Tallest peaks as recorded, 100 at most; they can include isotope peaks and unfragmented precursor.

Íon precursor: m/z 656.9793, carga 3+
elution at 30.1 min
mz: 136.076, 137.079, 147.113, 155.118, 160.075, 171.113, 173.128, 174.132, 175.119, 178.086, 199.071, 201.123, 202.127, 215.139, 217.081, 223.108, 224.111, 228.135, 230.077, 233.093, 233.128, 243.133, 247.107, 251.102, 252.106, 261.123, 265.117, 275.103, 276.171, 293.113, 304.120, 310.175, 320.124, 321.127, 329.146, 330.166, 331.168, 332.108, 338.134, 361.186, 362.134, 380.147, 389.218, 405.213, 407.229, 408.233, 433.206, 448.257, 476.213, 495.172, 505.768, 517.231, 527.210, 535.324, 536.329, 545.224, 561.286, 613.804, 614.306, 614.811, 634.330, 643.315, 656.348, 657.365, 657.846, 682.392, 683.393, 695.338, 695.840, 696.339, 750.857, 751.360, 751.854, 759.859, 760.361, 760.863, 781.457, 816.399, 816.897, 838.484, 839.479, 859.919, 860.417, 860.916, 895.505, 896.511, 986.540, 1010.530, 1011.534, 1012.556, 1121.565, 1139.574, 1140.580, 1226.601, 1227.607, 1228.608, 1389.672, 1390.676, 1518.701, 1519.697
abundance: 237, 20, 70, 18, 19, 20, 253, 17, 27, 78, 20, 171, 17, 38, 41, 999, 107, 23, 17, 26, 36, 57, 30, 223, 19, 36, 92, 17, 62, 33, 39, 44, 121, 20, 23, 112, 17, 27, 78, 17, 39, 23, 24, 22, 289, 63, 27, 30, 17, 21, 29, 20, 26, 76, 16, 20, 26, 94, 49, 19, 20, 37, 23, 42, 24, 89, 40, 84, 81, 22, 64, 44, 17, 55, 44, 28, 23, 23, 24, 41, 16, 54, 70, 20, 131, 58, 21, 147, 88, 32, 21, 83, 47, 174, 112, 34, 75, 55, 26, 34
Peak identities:
| m/z | ion |
|---|---|
| 136.076 | imm. Y |
| 137.079 | imm. Y isotope |
| 147.113 | y1 |
| 173.128 | int. SL-CO |
| 174.132 | int. SL-CO isotope |
| 199.071 | int. SE-H2O |
| 201.123 | int. SL |
| 202.127 | int. SL isotope |
| 215.139 | int. LE-CO |
| 217.081 | int. SE |
| 223.108 | a2 |
| 224.111 | a2 isotope |
| 230.077 | int. DGG |
| 233.093 | b2-H2O |
| 233.128 | int. PY-CO |
| 243.133 | int. LE |
| 251.102 | b2 |
| 252.106 | b2 isotope |
| 261.123 | int. PY |
| 265.117 | int. EY-CO |
| 275.103 | int. EY-H2O |
| 276.171 | int. FK |
| 293.113 | int. EY |
| 310.175 | y2 |
| 320.124 | b3-H2O |
| 321.127 | b3-H2O isotope |
| 329.146 | int. DGGV |
| 330.166 | int. SLE |
| 331.168 | int. SLE isotope |
| 332.108 | int. SED |
| 338.134 | b3 |
| 361.186 | int. GGVF |
| 362.134 | int. EYS-H2O |
| 380.147 | int. EYS |
| 389.218 | y3-H2O |
| 407.229 | y3 |
| 408.233 | y3 isotope |
| 433.206 | b4-H2O |
| 448.257 | y8 2+ |
| 495.172 | int. YSED |
| 505.768 | y9 2+ |
| 535.324 | y4 |
| 536.329 | y4 isotope |
| 561.286 | y10-H2O 2+ |
| 613.804 | y11 2+ |
| 614.306 | y11 2+ isotope |
| 614.811 | y11 2+ 2nd isotope |
| 682.392 | y5 |
| 683.393 | y5 isotope |
| 695.338 | y12 2+ |
| 695.840 | y12 2+ isotope |
| 696.339 | y12 2+ 2nd isotope |
| 750.857 | y13-H2O 2+ |
| 751.360 | y13-H2O 2+ isotope |
| 751.854 | y13-H2O 2+ 2nd isotope |
| 759.859 | y13 2+ |
| 760.361 | y13 2+ isotope |
| 760.863 | y13 2+ 2nd isotope |
| 781.457 | y6 |
| 816.399 | y14 2+ |
| 816.897 | y14 2+ isotope |
| 838.484 | y7 |
| 859.919 | y15 2+ |
| 860.417 | y15 2+ isotope |
| 860.916 | y15 2+ 2nd isotope |
| 895.505 | y8 |
| 896.511 | y8 isotope |
| 1010.530 | y9 |
| 1011.534 | y9 isotope |
| 1121.565 | y10-H2O |
| 1139.574 | y10 |
| 1140.580 | y10 isotope |
| 1226.601 | y11 |
| 1227.607 | y11 isotope |
| 1228.608 | y11 2nd isotope |
| 1389.672 | y12 |
| 1390.676 | y12 isotope |
| 1518.701 | y13 |
| 1519.697 | y13 isotope |
ID: SYSLEYSEDGGVFKPYK (almost certain, 99%)
Monoisotopic mass: 1967.9153 Da
Share of listed intensity explained: 91%
Bond coverage: 15 of 16
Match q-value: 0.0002
Measured neutral mass: 1967.916 Da
Order not fixed by the main ion series: S1-Y2

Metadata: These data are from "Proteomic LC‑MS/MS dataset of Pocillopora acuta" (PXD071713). Source species: Pocillopora acuta. The sample: material: whole larvae (pool of 10); time: stage 4 settler. The proteins were cleaved with trypsin. MS/MS on Q Exactive HF, fragmentation by HCD.